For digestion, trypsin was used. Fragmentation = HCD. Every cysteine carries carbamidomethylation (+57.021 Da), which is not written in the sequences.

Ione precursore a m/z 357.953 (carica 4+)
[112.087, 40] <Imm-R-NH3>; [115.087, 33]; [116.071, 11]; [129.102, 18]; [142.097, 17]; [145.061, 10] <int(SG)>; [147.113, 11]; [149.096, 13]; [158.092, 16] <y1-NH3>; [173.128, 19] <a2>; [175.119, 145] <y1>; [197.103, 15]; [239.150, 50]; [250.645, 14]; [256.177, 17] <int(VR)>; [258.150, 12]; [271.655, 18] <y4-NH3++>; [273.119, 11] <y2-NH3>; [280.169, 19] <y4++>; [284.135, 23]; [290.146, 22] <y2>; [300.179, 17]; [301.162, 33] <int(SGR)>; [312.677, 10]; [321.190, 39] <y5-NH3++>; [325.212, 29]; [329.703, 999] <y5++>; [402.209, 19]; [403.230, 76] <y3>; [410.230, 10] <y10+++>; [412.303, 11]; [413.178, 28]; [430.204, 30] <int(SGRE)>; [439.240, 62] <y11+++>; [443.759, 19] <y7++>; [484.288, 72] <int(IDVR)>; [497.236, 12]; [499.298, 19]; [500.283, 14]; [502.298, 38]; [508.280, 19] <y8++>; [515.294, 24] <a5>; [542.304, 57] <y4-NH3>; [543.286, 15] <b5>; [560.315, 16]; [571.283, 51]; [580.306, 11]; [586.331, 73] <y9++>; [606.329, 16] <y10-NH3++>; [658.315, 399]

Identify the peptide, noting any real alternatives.
LSGREIDVRIDR
Match probability: 98%
Close rivals: n/a